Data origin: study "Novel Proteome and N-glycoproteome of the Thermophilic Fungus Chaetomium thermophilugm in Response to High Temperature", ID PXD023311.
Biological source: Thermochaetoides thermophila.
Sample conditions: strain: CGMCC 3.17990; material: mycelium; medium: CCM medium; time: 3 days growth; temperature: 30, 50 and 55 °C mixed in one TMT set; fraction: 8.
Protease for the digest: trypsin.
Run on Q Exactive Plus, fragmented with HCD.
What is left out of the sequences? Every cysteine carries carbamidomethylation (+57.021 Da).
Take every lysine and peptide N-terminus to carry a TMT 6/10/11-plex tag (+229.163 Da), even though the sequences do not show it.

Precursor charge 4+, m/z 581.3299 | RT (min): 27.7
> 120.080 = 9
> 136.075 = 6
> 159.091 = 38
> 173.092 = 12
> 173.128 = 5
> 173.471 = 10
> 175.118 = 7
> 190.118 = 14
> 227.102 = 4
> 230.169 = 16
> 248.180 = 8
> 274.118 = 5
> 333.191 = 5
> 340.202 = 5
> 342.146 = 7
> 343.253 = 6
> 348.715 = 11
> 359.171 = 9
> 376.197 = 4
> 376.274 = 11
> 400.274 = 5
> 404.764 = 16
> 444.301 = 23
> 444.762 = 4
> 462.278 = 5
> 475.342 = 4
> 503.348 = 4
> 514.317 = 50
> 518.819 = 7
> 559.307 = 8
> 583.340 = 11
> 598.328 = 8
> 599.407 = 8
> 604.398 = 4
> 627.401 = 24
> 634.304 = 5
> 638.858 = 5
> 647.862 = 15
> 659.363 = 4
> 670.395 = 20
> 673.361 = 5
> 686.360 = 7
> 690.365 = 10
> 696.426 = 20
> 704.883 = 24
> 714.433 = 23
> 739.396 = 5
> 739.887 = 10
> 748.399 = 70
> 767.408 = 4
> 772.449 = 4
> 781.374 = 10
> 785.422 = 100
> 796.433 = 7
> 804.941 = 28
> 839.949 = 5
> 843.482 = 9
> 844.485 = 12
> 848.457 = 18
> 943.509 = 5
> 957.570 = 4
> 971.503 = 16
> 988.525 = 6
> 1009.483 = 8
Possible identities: {"LGNISLSNEELDYLKR": "firm"}
PTMs: only the fixed ones | Elemental formula: C97[13C]8H174N24[15N]2O32 | Theoretical neutral mass: 2321.2997 Da | Mass error: -3.9 ppm | Matched intensity: 47% | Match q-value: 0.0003 | Species: Chaetomium thermophilum | Observed mass: 2321.290 Da | Order taken from the database: Y13-K15
Assigned peaks:
> 120.080 = 9 ?
> 136.075 = 6 immonium Y
> 159.091 = 38 ?
> 173.092 = 12 ?
> 173.128 = 5 ?
> 173.471 = 10 ?
> 175.118 = 7 y1
> 190.118 = 14 ?
> 227.102 = 4 ?
> 230.169 = 16 intact tag
> 248.180 = 8 ?
> 274.118 = 5 ?
> 333.191 = 5 ?
> 340.202 = 5 ?
> 342.146 = 7 ?
> 343.253 = 6 b1
> 348.715 = 11 ?
> 359.171 = 9 ?
> 376.197 = 4 ?
> 376.274 = 11 ?
> 400.274 = 5 b2
> 404.764 = 16 y4 2+
> 444.301 = 23 ?
> 444.762 = 4 ?
> 462.278 = 5 y5 2+
> 475.342 = 4 ?
> 503.348 = 4 ?
> 514.317 = 50 b3
> 518.819 = 7 y6 2+
> 559.307 = 8 ?
> 583.340 = 11 y7 2+
> 598.328 = 8 ?
> 599.407 = 8 a4
> 604.398 = 4 ?
> 627.401 = 24 b4
> 634.304 = 5 ?
> 638.858 = 5 y8-H2O 2+
> 647.862 = 15 y8 2+
> 659.363 = 4 ?
> 670.395 = 20 ?
> 673.361 = 5 ?
> 686.360 = 7 ?
> 690.365 = 10 ?
> 696.426 = 20 b5-H2O
> 704.883 = 24 y9 2+
> 714.433 = 23 b5
> 739.396 = 5 y10-H2O 2+
> 739.887 = 10 y10-NH3 2+
> 748.399 = 70 y10 2+
> 767.408 = 4 ?
> 772.449 = 4 ?
> 781.374 = 10 ?
> 785.422 = 100 ?
> 796.433 = 7 y11-NH3 2+
> 804.941 = 28 y11 2+
> 839.949 = 5 y12-NH3 2+
> 843.482 = 9 ?
> 844.485 = 12 ?
> 848.457 = 18 y12 2+
> 943.509 = 5 ?
> 957.570 = 4 ?
> 971.503 = 16 ?
> 988.525 = 6 ?
> 1009.483 = 8 ?